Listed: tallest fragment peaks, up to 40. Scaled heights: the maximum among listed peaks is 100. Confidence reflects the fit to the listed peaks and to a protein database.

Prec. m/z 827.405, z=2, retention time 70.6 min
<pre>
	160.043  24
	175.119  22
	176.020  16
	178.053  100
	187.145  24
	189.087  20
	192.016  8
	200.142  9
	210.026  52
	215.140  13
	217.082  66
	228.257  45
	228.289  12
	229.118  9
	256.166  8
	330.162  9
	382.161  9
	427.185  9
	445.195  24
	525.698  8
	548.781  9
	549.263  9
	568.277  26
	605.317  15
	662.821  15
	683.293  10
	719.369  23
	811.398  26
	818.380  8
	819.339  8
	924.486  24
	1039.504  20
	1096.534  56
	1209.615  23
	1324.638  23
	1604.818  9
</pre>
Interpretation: SEIDLGDIKDTYER
Match confidence: 99%
Theoretical neutral mass: 1652.7893 Da; Explained intensity: 53%; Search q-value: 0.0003; Measured neutral mass: 1652.795 Da; Order not fixed by the main ion series: S1-E2, T11-E13
Ion assignments:
ion	m/z
y1	175.12
y4	568.28
y5	683.29
y6	811.40
y7	924.49
y8	1039.50
y9	1096.53
y10	1209.62
y10(2+)	605.32
y11	1324.64
y11(2+)	662.82
y12(2+)	719.37
b2	217.08
b3	330.16
b4	445.20
b4-H2O	427.19
a2	189.09
int. ID	229.12

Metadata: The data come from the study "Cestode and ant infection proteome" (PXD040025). Taxon: Temnothorax nylanderi. The proteins underwent trypsin digestion. Tandem mass spectra were obtained on Q Exactive HF by means of HCD fragmentation.